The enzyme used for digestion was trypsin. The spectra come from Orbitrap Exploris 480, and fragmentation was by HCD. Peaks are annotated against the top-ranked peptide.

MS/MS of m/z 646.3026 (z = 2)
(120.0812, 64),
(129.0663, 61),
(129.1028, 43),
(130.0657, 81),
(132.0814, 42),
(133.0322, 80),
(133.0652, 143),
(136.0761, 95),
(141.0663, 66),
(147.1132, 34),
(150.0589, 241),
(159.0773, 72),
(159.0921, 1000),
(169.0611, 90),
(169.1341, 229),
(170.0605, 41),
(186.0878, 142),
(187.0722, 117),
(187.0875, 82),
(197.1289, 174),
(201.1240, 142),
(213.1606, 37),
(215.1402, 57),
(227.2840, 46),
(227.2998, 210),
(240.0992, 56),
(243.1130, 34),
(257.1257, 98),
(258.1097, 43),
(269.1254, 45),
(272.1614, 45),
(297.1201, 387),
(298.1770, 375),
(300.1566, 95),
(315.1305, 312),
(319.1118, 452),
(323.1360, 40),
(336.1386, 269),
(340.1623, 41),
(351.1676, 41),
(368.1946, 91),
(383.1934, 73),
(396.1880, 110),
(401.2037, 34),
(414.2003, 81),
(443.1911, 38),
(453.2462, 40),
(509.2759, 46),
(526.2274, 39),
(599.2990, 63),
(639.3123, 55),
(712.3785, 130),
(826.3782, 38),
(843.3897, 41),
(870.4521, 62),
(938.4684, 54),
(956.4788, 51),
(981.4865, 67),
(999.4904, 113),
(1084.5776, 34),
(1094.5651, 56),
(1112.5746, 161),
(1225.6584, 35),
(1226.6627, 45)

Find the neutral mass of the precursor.
1290.591 Da, the result of (m/z minus 1.00728) times 2.

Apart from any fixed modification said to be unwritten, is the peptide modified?
The answer is no.

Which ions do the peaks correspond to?
150.0589	y1 +M
336.1386	y2 +W
187.0722	b2 +GE
315.1305	b3 +Q
443.1911	b4 +Q
843.3897	b8
956.4788	b9 +L
169.0611	b2-H2O
297.1201	b3-H2O
526.2274	b5-H2O
639.3123	b6-H2O
938.4684	b9-H2O
159.0773	a2
300.1566	internal-IEG
401.2037	internal-TIEG
159.0921	imm W

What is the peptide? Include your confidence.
{"GEQQTIEGLWM": "99%"}

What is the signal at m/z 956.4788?
m/z 956.4788, ion b9, the first 9 residues (GEQQTIEGL), charge 1+.

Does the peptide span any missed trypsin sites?
Zero.

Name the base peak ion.
At m/z 159.0921: imm W, corresponding to the immonium ion of tryptophan.